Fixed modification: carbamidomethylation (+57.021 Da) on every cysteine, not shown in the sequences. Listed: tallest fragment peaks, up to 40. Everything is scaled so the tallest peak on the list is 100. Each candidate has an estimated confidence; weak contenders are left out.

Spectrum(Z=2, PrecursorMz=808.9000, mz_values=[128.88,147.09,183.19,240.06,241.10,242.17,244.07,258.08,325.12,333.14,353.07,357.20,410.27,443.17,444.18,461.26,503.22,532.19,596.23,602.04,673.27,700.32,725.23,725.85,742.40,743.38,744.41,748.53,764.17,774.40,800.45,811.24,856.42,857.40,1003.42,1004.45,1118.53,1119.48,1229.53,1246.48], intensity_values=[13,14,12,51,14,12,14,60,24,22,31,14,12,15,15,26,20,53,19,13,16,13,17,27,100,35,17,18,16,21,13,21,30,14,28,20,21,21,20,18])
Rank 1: EQIQDFNPIAQGEK 0.99
Mods: none; Formula: C70H109N19O25; Monoisotopic mass: 1615.7842 Da; Precursor error: +0.8 ppm; Bond coverage: 10 of 13; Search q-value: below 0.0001; Protein match: Isoleucine--tRNA ligase (ileS, Q10YK7); Residues: 869-882; Order not shown by the fragments: E1-Q2, P8-I9, G12-E13
Fragment ions:
y7	742.40
b2	258.08
y5	532.19
b2-H2O	240.06
y7 M+1	743.38
b3-H2O	353.07
y8	856.42
y9	1003.42
y4	461.26
y3	333.14
y10	1118.53
y11-NH3	1229.53
y9 M+1	1004.45
b5-H2O	596.23
y11	1246.48
y4-NH3	444.18
y4-H2O	443.17
y1	147.09
y8 M+1	857.40

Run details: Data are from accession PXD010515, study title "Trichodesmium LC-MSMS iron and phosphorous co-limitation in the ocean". The biological material was derived from Trichodesmium erythraeum IMS101. Experimental condition: strain: IMS101. Digest: trypsin. Data were collected on Orbitrap Fusion. Fragment masses are of low resolution, good to about 0.5 m/z.